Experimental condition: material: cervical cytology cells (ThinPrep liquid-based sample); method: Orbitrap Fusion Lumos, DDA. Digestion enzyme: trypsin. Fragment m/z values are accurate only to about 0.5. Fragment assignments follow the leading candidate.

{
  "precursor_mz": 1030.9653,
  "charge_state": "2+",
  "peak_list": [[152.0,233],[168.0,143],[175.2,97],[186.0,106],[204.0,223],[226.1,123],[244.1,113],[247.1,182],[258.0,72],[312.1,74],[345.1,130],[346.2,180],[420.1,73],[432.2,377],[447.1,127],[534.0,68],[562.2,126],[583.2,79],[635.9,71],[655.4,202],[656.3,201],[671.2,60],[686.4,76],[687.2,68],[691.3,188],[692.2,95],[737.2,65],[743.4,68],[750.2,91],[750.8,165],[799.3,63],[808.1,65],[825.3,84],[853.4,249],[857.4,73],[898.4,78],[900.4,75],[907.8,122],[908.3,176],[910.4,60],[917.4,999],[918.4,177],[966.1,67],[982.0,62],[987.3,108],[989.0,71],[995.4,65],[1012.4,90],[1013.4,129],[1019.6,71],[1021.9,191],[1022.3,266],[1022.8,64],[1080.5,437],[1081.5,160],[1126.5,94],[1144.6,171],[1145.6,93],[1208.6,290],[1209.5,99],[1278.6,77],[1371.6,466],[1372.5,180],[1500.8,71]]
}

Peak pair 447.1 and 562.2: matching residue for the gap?
The gap amounts to 115.1; the matching residue is aspartate (D) at residue mass 115.0.

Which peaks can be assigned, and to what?
* 175.2 = y1 +R
* 432.2 = y3 +QE
* 691.3 = y6 +GSD
* 917.4 = y8 +PE
* 1080.5 = y9 +Y
* 1208.6 = y10 +K
* 1371.6 = y11 +Y
* 686.4 = y11^2
* 808.1 = y13^2 +DK
* 908.3 = y15^2 +VT
* 247.1 = b2 +MD
* 346.2 = b3 +V
* 447.1 = b4 +T
* 562.2 = b5 +D
* 853.4 = b7 +KY
* 1144.6 = b9 +KY
* 900.4 = y8-NH3
* 1126.5 = b9-H2O
* 1022.3 = parent-H2O^2
* 692.2 = y6 isotope
* 918.4 = y8 isotope
* 1081.5 = y9 isotope
* 1145.6 = b9 isotope
* 1209.5 = y10 isotope
* 1372.5 = y11 isotope

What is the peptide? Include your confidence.
MDVTDKYKYPEGSDQER (prob. 99%)